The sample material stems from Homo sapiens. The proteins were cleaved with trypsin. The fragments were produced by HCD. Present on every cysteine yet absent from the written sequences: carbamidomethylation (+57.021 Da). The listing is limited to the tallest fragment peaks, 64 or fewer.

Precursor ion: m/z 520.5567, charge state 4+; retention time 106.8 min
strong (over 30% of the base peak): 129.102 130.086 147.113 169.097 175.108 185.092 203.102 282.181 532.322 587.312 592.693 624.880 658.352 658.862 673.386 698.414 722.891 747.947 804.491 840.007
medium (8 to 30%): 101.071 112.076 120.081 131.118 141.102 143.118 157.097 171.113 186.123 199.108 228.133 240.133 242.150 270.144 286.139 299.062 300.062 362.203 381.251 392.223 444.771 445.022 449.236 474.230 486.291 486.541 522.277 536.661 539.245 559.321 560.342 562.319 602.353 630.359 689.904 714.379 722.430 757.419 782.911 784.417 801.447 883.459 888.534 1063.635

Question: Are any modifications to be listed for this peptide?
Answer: No, nothing to report.

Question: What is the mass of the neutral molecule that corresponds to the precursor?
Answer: (m/z − 1.00728) × 4 = 2078.198 Da.

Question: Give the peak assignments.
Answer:
147.113  y1 +K
362.203  y3 +SQ
1063.635  y9
532.322  y9(2+)
624.880  y11(2+) +GK
698.414  y12(2+) +F
747.947  y13(2+) +V
804.491  y14(2+) +L
536.661  y14(3+)
840.007  y15(2+) +A
560.342  y15(3+)
888.534  y16(2+) +P
592.693  y16(3+)
444.771  y16(4+)
203.102  b2 +TT
602.353  b17(3+)
129.102  y1-H2O
130.086  y1-NH3
689.904  y12-NH3(2+)
185.092  b2-H2O
286.139  b3-H2O
175.108  a2
141.102  PA-CO internal
169.097  PA internal
171.113  TP-CO internal
186.123  GK internal
199.108  TP internal
270.144  TPA internal
282.181  PAL internal
381.251  PALV internal
101.071  imm Q
120.081  imm F
445.022  y16(4+) isotope

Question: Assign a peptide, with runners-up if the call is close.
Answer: TTTPALVFGKPVRVHLSQK
How sure: high
Close rivals: nothing close